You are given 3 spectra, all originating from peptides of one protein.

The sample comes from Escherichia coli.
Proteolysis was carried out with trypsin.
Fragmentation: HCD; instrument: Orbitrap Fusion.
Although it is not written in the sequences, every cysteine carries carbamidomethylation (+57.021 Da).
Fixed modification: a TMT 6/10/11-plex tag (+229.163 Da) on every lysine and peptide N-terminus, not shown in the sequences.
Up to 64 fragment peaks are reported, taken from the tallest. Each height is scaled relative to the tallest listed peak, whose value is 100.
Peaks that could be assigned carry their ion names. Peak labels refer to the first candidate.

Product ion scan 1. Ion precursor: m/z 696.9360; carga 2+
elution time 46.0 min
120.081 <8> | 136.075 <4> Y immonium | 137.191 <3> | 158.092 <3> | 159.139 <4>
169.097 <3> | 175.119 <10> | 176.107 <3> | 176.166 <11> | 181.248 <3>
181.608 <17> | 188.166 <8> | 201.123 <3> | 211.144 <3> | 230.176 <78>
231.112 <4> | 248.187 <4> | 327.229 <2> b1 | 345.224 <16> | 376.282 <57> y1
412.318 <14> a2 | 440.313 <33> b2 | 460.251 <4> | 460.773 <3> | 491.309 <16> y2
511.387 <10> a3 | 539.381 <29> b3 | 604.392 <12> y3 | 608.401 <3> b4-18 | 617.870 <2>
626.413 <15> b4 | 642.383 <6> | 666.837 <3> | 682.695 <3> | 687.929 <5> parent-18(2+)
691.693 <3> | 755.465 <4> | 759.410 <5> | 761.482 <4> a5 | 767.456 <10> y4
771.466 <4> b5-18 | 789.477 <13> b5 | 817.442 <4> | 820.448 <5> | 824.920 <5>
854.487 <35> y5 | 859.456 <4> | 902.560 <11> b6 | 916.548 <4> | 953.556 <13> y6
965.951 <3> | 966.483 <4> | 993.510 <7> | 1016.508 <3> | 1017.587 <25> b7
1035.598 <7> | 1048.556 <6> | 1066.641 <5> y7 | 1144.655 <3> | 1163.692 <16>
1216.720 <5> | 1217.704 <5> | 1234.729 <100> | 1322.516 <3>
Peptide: PLVSYIDK
Reliability: 0.99
Lower-ranked matches: -

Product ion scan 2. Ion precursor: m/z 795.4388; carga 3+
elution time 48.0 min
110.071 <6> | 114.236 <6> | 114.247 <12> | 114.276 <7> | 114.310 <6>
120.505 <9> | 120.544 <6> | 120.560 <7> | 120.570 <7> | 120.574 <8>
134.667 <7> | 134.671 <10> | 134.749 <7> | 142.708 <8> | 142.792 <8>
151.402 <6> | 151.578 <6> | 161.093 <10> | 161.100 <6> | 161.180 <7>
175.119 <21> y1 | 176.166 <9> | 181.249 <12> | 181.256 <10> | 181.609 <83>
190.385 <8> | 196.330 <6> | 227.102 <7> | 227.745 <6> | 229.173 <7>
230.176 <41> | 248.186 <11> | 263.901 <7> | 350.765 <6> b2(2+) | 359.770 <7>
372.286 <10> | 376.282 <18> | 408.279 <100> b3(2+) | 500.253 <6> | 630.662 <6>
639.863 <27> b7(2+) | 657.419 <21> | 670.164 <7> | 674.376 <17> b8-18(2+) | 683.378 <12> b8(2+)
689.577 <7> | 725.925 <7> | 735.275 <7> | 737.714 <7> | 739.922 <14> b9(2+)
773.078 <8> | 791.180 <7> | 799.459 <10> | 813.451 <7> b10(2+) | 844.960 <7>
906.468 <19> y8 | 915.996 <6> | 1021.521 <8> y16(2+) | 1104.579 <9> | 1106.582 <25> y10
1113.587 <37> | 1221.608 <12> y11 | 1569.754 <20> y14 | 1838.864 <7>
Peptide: LKN[+0.9840]GYQDSLFTSPEVAR
Reliability: 0.99
Lower-ranked matches: -

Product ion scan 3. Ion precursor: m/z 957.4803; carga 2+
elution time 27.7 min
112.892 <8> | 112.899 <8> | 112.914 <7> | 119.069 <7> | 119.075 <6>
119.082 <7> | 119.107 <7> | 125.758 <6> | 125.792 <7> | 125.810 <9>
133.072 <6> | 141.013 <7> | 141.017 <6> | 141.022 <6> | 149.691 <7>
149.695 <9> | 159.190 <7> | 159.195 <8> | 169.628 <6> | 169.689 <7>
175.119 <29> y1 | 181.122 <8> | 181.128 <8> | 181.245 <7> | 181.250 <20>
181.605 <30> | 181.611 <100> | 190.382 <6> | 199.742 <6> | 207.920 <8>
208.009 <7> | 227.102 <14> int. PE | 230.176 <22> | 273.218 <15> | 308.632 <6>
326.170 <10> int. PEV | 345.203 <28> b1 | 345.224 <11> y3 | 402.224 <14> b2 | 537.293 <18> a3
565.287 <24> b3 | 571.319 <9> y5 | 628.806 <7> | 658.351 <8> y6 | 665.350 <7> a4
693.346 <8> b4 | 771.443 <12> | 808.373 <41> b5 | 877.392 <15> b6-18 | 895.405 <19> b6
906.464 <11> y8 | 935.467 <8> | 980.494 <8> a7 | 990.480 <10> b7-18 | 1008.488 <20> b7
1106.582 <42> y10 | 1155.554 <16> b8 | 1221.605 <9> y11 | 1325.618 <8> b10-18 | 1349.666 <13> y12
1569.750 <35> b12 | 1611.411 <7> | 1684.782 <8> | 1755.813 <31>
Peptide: N[+0.9840]GYQDSLFTSPEVAR
Reliability: 0.99
Lower-ranked matches: -

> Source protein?
Glucose-1-phosphatase (agp, P19926).

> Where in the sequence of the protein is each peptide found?
LKNGYQDSLFTSPEVAR (265-281), NGYQDSLFTSPEVAR (267-281), PLVSYIDK (286-293).

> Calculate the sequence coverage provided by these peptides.
6% (25 of 413 residues).